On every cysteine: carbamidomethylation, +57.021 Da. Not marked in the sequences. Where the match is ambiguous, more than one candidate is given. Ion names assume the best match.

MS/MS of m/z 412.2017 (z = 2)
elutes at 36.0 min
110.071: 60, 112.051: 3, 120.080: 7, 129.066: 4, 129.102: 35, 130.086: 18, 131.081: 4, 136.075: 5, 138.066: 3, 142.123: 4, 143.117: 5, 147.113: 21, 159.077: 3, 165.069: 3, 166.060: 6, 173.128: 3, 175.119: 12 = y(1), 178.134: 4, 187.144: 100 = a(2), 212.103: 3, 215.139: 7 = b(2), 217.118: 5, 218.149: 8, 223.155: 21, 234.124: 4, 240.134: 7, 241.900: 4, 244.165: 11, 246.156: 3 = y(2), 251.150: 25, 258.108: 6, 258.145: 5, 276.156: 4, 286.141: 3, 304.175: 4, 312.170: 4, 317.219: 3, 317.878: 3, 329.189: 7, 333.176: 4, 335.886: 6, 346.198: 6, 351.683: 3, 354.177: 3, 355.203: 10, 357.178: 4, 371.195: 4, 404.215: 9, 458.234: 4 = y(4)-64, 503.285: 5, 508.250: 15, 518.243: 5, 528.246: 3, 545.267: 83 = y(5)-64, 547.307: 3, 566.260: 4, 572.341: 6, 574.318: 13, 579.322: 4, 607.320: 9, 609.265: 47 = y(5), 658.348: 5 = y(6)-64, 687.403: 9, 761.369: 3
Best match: TISEM(ox)AR [high]
Chemical formula: C32H58N10O13S
Monoisotopic mass: 822.3906 Da
Share of listed intensity explained: 37%
Bond coverage: 3 of 6
Protein match: Metalloreductase STEAP3 (Steap3, Q8CI59)
Location: 177-183
Observed mass: 822.389 Da
Likely also present: HLAGEVAK [z=2] - y(1) 147.113, y(2) 218.149, b(2) 251.150, y(3) 317.219, y(5) 503.285, b(5) 508.250, y(6) 574.318, b(6) 607.320, y(7) 687.403

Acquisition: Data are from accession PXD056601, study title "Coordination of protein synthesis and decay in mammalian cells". Sample: Mus musculus. Protein digestion was performed with trypsin. How were the spectra acquired? On Orbitrap Exploris 480, using HCD.